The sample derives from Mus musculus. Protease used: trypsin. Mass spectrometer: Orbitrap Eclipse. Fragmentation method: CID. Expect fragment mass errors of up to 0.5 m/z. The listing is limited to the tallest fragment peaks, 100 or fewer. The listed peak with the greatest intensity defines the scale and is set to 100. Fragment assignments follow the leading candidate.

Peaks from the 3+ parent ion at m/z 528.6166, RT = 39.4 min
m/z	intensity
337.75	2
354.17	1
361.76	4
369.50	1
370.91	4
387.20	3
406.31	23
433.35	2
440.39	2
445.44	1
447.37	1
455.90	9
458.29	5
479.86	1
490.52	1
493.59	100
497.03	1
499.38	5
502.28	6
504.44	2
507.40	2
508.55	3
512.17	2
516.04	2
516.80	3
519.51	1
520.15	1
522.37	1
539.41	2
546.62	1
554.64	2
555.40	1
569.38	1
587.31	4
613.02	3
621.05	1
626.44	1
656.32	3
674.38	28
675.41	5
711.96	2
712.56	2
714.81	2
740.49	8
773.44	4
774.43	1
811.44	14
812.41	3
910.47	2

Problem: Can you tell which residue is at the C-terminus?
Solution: Proline (P)

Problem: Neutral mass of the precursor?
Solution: It is 1582.828 Da, since (m/z − 1.00728) × 3 gives that value.

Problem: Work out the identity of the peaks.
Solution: 811.44 is y8, 406.31 is y8^2, 773.44 is b5, 502.28 is b2-H2O, 455.90 is y9^2 or b6^2, 674.38 is y7 or b4, 774.43 is b5 13C, 812.41 is y8 13C

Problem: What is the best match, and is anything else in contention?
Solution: [TMTpro]-SQGPVHITAGSEP, 0.98

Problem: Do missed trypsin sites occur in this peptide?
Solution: Missed cleavages: none.

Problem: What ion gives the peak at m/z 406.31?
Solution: m/z: 406.31 | Ion: y8^2 | Description: the last 8 residues (HITAGSEP), charge 2+

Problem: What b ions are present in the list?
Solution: b5.

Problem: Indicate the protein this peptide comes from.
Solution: Chromodomain-helicase-DNA-binding protein 2 (Chd2, E9PZM4), residues 1441 to 1453.